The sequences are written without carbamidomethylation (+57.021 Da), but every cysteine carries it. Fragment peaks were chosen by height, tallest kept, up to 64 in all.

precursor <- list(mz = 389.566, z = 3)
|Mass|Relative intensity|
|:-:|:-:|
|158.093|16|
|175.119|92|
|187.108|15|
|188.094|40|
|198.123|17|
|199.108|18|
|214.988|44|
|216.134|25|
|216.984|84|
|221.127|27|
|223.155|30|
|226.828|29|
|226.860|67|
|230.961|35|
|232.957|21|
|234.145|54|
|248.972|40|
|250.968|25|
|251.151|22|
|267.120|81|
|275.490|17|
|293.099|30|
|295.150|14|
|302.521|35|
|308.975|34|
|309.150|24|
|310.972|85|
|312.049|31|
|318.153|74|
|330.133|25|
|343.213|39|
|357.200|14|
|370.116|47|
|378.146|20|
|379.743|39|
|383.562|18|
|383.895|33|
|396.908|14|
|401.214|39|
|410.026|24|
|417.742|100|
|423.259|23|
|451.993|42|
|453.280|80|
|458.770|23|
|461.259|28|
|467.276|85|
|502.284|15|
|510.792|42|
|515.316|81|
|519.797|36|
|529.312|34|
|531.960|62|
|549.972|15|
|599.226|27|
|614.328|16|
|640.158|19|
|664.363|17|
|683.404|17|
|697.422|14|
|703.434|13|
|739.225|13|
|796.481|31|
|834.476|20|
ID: HLRPKAMVSK
Confidence: almost certain, 99%
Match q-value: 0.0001; From protein: Large ribosomal subunit protein bL35 (rpmI, P0A7Q2); Location: 43-52; Stretches of unproven order: R3-A6
Peak annotations:
417.742 → b7++
467.276 → b8++
515.316 → y9++
234.145 → y2
510.792 → b9++
343.213 → b6-H2O++
223.155 → a2
216.134 → y2-H2O
458.770 → y8++
251.151 → b2
834.476 → b7
383.562 → precursor-H2O+++
703.434 → b6

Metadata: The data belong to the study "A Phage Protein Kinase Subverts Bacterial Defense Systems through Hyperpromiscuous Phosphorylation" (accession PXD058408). Source species: Escherichia coli. Sample details: material: cells. Protein digestion was performed with trypsin. Frag. method: HCD.